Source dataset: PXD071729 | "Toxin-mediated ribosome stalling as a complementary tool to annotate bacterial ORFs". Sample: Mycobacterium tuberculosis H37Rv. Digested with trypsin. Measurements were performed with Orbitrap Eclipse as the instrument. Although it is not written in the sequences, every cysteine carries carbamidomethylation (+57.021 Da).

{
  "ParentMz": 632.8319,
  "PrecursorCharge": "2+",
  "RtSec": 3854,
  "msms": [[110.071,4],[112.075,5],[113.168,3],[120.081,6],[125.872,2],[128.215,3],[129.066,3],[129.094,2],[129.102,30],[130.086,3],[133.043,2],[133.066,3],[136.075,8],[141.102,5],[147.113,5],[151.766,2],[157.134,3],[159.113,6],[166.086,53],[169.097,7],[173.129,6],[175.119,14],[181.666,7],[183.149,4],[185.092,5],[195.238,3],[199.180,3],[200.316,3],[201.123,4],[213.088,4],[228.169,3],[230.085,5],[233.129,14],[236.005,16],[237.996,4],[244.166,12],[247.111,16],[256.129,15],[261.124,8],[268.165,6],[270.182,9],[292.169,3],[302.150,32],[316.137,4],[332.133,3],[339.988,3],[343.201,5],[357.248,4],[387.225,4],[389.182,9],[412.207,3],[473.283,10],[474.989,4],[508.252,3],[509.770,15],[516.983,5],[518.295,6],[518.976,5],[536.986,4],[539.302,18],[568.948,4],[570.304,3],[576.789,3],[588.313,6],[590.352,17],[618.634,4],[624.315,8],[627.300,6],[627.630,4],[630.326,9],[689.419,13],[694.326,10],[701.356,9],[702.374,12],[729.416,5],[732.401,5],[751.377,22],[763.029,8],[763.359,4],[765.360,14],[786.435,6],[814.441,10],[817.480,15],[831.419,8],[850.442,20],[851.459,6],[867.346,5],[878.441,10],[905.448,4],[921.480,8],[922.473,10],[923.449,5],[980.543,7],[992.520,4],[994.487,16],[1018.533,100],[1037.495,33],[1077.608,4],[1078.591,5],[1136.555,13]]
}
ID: KVDW(+3.99)VDEITR
Confidence: 40%
Assignments:
m/z 175.119: y1+ +R
m/z 518.295: y4+ +EIT
m/z 732.401: y6+ +VD
m/z 922.473: y7+ +W(+3.99)
m/z 1037.495: y8+ +D
m/z 1136.555: y9+ +V
m/z 228.169: b2+ +KV
m/z 343.201: b3+ +D
m/z 905.448: y7-NH3+
m/z 624.315: prec-NH3++